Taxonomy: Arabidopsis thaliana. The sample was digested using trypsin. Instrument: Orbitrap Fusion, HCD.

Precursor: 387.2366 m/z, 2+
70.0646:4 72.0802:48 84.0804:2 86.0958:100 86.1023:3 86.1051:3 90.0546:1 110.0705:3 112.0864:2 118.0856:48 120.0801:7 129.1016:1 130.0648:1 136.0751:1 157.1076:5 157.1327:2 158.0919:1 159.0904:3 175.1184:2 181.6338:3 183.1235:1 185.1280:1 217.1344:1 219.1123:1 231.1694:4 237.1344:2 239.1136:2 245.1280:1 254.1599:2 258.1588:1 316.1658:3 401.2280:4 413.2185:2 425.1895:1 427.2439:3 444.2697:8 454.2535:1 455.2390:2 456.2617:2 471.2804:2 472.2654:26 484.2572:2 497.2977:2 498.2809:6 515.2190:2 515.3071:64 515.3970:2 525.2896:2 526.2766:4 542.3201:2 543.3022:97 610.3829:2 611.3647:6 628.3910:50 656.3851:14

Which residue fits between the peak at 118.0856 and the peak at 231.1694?
Spacing 113.0838 -> leucine or isoleucine (L/I), residue mass 113.0841.

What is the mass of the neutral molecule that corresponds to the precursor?
(m/z − 1.00728) × 2 = 772.459 Da.

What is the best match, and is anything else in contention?
RPFAAIV
Certainty: 95%
Other contenders: none found

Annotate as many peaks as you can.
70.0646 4 immonium P
72.0802 48 immonium V
84.0804 2 n/a
86.0958 100 immonium L/I
86.1023 3 n/a
86.1051 3 n/a
90.0546 1 n/a
110.0705 3 n/a
112.0864 2 immonium R-NH3
118.0856 48 y_1
120.0801 7 immonium F
129.1016 1 n/a
130.0648 1 n/a
136.0751 1 n/a
157.1076 5 n/a
157.1327 2 int. AI-CO
158.0919 1 n/a
159.0904 3 n/a
175.1184 2 n/a
181.6338 3 n/a
183.1235 1 n/a
185.1280 1 int. AI
217.1344 1 int. PF-CO
219.1123 1 int. FA
231.1694 4 y_2
237.1344 2 b_2-NH3
239.1136 2 n/a
245.1280 1 int. PF
254.1599 2 b_2
258.1588 1 n/a
316.1658 3 int. PFA
401.2280 4 b_3
413.2185 2 n/a
425.1895 1 n/a
427.2439 3 n/a
444.2697 8 a_4
454.2535 1 b_4-H2O
455.2390 2 b_4-NH3
456.2617 2 n/a
471.2804 2 n/a
472.2654 26 b_4
484.2572 2 n/a
497.2977 2 n/a
498.2809 6 n/a
515.2190 2 n/a
515.3071 64 a_5
515.3970 2 n/a
525.2896 2 b_5-H2O
526.2766 4 b_5-NH3
542.3201 2 n/a
543.3022 97 b_5
610.3829 2 n/a
611.3647 6 n/a
628.3910 50 a_6
656.3851 14 b_6

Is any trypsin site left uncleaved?
No missed sites.

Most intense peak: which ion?
The peak at m/z 86.0958 belongs to immonium L/I, i.e. the immonium ion of leucine or isoleucine.

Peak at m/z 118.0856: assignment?
The ion y_1 gives the peak at m/z 118.0856; it corresponds to the last residue (V), charge 1+.